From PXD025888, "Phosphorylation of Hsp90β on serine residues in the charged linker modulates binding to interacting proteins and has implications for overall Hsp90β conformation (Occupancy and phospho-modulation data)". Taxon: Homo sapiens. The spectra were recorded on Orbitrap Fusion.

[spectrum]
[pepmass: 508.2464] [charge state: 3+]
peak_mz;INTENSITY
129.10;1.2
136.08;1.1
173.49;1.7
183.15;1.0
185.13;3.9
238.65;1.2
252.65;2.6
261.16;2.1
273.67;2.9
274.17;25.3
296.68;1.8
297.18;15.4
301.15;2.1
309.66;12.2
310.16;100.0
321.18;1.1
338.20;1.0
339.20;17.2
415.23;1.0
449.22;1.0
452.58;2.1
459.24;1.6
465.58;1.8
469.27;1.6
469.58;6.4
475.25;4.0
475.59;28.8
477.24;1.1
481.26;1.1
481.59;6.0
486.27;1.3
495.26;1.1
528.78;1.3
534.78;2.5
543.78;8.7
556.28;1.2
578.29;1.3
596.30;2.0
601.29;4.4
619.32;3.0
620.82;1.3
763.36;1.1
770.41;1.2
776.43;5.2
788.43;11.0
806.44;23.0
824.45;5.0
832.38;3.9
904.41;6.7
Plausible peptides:
  R(+10.01)R(+10.01)GNDPLTSS(+79.97)PGR(+10.01) (0.85)
  R(+10.01)R(+10.01)GNDPLTS(+79.97)SPGR(+10.01) (0.10)
Too few site-determining ions to place the modification firmly.
PTMs: a heavy SILAC label on R1, a heavy SILAC label on R2, phosphorylation on S10 and a heavy SILAC label on R13
Calculated monoisotopic mass: 1521.7192 Da
Share of listed intensity explained: 59%
Source protein: DNA replication licensing factor MCM2 (MCM2, P49736)
Location: 18-30
Organism: Homo sapiens
Peak annotations for the first candidate:
* 185.13 = y1+
* 252.65 = b4++
* 310.16 = b5++
* 339.20 = y3+
* 415.23 = b7++
* 475.59 = precursor-H3PO4+++
* 495.26 = y5-H3PO4+
* 543.78 = b10-H3PO4++
* 596.30 = y6-H3PO4+
* 619.32 = b5+
* 620.82 = b12-H3PO4++
* 806.44 = y8-H3PO4+
* 904.41 = y8+